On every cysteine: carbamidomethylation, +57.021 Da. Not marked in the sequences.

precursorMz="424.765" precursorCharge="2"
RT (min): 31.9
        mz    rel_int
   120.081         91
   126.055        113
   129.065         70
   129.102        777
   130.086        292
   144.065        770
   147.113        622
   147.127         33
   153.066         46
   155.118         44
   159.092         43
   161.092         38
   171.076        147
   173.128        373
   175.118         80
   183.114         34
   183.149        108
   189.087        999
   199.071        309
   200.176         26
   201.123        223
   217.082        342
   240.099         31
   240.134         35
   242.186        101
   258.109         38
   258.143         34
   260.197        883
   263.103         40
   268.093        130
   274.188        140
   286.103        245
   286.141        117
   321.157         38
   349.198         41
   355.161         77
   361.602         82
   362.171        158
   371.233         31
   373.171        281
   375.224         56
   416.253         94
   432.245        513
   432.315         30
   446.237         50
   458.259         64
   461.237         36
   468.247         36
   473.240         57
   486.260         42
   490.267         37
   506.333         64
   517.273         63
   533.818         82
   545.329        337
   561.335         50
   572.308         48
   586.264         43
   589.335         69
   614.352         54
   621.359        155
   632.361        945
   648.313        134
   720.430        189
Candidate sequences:
1. KVDFVLK [0.99]
Modified residues: none | Theoretical neutral mass: 847.5167 Da | Intensity explained: 33% | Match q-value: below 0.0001 | From protein: Attractin (atrn, A0A8C4I4W0) | Residues: 805-811 | Organism: Dicentrarchus labrax | Precursor neutral mass: 847.515 Da | Residues whose order the peaks leave open: none
Fragment matches:
- y2, 260.20
- y1-H2O, 129.10
- y1, 147.11
- y1-NH3, 130.09
- y6, 720.43
- int. VDF, 362.17
- y5, 621.36
- y2-H2O, 242.19
- prec-NH3²⁺, 416.25
- imm. F, 120.08
- b5, 589.34
- y4, 506.33
- b4-NH3, 473.24
- a5, 561.34
- b5-NH3, 572.31
- b4, 490.27
- int. VDFV, 461.24
- a2, 200.18
Probable second peptide in the scan: DTSLGDIK, charge 2, m/z 424.72; its peaks: b2 217.08, y3 375.22, y4 432.25, y5 545.33, y6 632.36

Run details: Organism: Dicentrarchus labrax. Sample conditions: material: blood serum. The peptides come from proteins digested with trypsin. The instrument was Orbitrap Exploris 480.